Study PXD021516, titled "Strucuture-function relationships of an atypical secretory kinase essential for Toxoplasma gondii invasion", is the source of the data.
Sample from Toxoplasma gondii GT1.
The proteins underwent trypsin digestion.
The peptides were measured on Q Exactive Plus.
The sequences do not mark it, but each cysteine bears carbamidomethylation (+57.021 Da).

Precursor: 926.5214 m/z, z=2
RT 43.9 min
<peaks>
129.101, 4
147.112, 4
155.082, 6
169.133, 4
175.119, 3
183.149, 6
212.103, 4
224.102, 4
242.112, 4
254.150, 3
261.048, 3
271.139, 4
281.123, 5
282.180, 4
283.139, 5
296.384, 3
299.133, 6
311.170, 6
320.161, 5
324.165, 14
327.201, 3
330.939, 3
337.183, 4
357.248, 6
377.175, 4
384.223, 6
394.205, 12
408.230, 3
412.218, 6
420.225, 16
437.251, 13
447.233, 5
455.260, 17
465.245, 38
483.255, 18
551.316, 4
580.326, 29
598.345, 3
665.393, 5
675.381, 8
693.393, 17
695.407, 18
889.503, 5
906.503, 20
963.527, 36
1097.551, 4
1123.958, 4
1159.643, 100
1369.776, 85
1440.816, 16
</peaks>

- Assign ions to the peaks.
  y13 = 1159.643; y15 = 1369.776; b6-H2O = 465.245; y11 = 963.527; y13++ = 580.326; y10 = 906.503; b6 = 483.255; y7 = 695.407; b8 = 693.393; a6 = 455.260; y16 = 1440.816; b5-H2O = 394.205; b8-H2O = 675.381; y3 = 357.248; a5 = 384.223; b2 = 155.082; internal VGPG = 311.170; b5 = 412.218; b4 = 299.133; b4-H2O = 281.123; b10 = 889.503; a8 = 665.393; internal PGS = 242.112; b3 = 212.103; internal PGS-H2O = 224.102; y1-H2O = 129.101; a4 = 271.139; y1 = 147.112; internal LAP = 282.180; internal PVG = 254.150

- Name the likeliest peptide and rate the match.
  #1 GPGSLAPIPVGPGGPPGSPLK [99%]

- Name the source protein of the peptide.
  RNA recognition motif-containing protein (TGGT1_265250, S7UGW5), residues 915 to 935.

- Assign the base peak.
  m/z 1159.643 represents y13, namely the last 13 residues (PVGPGGPPGSPLK), charge 1+.